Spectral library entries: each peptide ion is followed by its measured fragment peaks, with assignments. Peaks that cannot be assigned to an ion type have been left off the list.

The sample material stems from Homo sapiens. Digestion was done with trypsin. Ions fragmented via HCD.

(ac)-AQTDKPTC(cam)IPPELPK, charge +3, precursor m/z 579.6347
picco 1151.6119: 9 <y10> | picco 944.4094: 5 <b8> | picco 927.3926: 3 <b8-NH3> | picco 793.4765: 4 <y7> | picco 766.3735: 3 <b7-H2O> |
picco 680.3967: 100 <y6> | picco 662.3853: 8 <y6-H2O> | picco 583.3448: 19 <y5> | picco 576.3114: 3 <y10^2> | picco 487.2322: 3 <int KPTC(cam)> |
picco 472.2217: 3 <int PTC(cam)I> | picco 440.1751: 3 <b4-H2O> | picco 437.2390: 27 <int IPPE> | picco 359.1373: 5 <int PTC(cam)> | picco 357.2490: 7 <y3> |
picco 343.1616: 4 <b3> | picco 340.7020: 23 <y6^2> | picco 340.1863: 5 <int PEL> | picco 324.1549: 12 <int PPE> | picco 244.1652: 29 <y2> |
picco 244.1304: 3 <int DK> | picco 242.1132: 15 <b2> | picco 230.1132: 4 <int QT> | picco 227.1027: 5 <int PE> | picco 226.1546: 5 <y2-H2O> |
picco 212.1026: 4 <int QT-H2O> | picco 195.1127: 4 <int PP> | picco 147.1127: 6 <y1> | picco 133.0430: 10 <imm(C(cam))> | picco 130.0862: 3 <y1-NH3> |
picco 129.1022: 29 <y1-H2O> | picco 114.0551: 21 <b1> | picco 101.0713: 19 <imm(Q)>
Probability: 99%

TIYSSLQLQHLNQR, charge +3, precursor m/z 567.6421
picco 1036.5659: 3 <y8> | picco 908.5067: 7 <y7> | picco 795.4245: 8 <y6> | picco 744.3947: 36 <y12^2 M+1> | picco 743.8936: 33 <y12^2> |
picco 735.3824: 3 <y12-NH3^2> | picco 734.8881: 2 <y12-H2O^2> | picco 667.3648: 12 <y5> | picco 662.3622: 6 <y11^2> | picco 618.8440: 3 <y10^2> |
picco 575.3316: 2 <y9^2> | picco 530.3052: 6 <y4> | picco 417.2214: 8 <y3> | picco 378.2032: 1 <b3> | picco 338.1345: 1 <int YSS> |
picco 329.1815: 1 <int SLQ> | picco 320.1243: 3 <int YSS-H2O> | picco 303.1779: 2 <y2> | picco 251.1029: 2 <int YS> | picco 242.1507: 1 <int LQ> |
picco 223.1083: 2 <int YS-CO> | picco 215.1396: 21 <b2> | picco 187.1446: 100 <a2> | picco 175.1195: 2 <y1> | picco 136.0761: 7 <imm(Y)>
Probability: 99%

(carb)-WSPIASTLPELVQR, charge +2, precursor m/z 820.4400
picco 1324.7727: 9 <y12 M+1> | picco 1323.7621: 9 <y12> | picco 1226.7061: 8 <y11> | picco 1113.6331: 78 <y10> | picco 1042.5940: 53 <y9> |
picco 955.5629: 22 <y8> | picco 854.5096: 27 <y7> | picco 741.4227: 100 <y6> | picco 598.2960: 8 <b5> | picco 527.2617: 11 <b4> |
picco 402.2462: 6 <y3> | picco 396.1678: 7 <b3-H2O> | picco 369.2108: 8 <int SPIA> | picco 299.1137: 6 <b2-H2O> | picco 298.1758: 9 <int SPI> |
picco 282.1812: 31 <int PIA> | picco 280.1644: 9 <int SPI-H2O> | picco 230.0938: 12 <b1> | picco 211.1436: 37 <int PI> | picco 183.1498: 66 <int PI-CO> |
picco 175.1185: 14 <y1>
Probability: 90%

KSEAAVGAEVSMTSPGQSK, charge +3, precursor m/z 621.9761
picco 1029.5294: 28 <b11> | picco 1011.5132: 7 <b11-H2O> | picco 922.4338: 22 <y9> | picco 843.4179: 56 <b9> | picco 835.3992: 15 <y8> |
picco 825.4137: 8 <b9-H2O> | picco 714.3799: 31 <b8> | picco 704.3580: 71 <y7> | picco 643.3412: 26 <b7> | picco 603.3091: 50 <y6> |
picco 586.3184: 18 <b6> | picco 585.3076: 5 <y6-H2O> | picco 516.2788: 100 <y5> | picco 498.2728: 13 <y5-H2O> | picco 487.2510: 9 <b5> |
picco 419.2265: 9 <y4> | picco 357.1771: 7 <int VGAE> | picco 345.1781: 5 <b3> | picco 288.1205: 8 <int SEA> | picco 283.1404: 24 <int PGQ> |
picco 258.1091: 15 <int GAE> | picco 234.1453: 20 <y2> | picco 228.1348: 9 <int AVG> | picco 217.0817: 8 <int SE> | picco 216.1349: 6 <b2> |
picco 201.0882: 5 <int EA> | picco 189.0870: 8 <int TS> | picco 157.0970: 5 <int VG> | picco 147.1133: 9 <y1> | picco 143.0820: 20 <int AA> |
picco 129.1026: 40 <y1-H2O> | picco 129.0667: 16 <int GA>
Probability: 99%